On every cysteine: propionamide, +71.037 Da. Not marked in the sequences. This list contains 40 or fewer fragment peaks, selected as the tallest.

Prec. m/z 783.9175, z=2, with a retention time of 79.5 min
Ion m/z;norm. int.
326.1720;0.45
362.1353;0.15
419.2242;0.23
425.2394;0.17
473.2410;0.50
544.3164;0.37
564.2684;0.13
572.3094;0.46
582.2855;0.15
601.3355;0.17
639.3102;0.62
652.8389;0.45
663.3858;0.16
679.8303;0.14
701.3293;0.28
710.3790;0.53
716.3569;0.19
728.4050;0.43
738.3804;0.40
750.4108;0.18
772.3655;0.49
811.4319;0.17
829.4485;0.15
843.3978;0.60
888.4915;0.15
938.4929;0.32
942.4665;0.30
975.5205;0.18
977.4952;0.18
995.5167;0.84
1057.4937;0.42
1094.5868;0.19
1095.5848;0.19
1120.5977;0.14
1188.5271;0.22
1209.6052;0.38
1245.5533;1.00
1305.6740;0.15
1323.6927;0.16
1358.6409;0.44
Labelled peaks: y(4) at 419.22, y(5) at 582.29, y(6) at 639.31, y(7) at 738.38, y(9) at 938.49, y(10) at 995.52, y(11) at 1094.59, y(12) at 1209.61, y(14)(2+) at 710.38, b(4) at 473.24, b(5) at 572.31, b(7) at 716.36, b(8) at 829.45, y(10)-H2O at 977.50, y(13)-NH3 at 1305.67, y(13)-H2O(2+) at 652.84, b(8)-H2O at 811.43, a(5) at 544.32, PLD internal at 326.17, PLDV internal at 425.24, y(11) iso1 at 1095.58
Putative IDs:
  FPLDVGSIVGYSGQK (confidence 0.99)
Mods: none; Molecular formula: C72H111N17O22; Theoretical neutral mass: 1565.8090 Da; Explained intensity: 55%; Backbone bonds with an ion: 10 of 14; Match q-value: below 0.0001; From protein: Prolyl endopeptidase (PREP, P48147); Organism: Homo sapiens; Residues whose order the peaks leave open: P2-L3, S12-K15

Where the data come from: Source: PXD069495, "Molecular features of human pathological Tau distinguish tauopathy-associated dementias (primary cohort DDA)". Organism: Homo sapiens. Experimental condition: material: cerebral cortex; clinical group: chronic traumatic encephalopathy; extract: sarkosyl-insoluble fraction. Peptides were produced with trypsin as the protease. Data acquired on timsTOF Pro.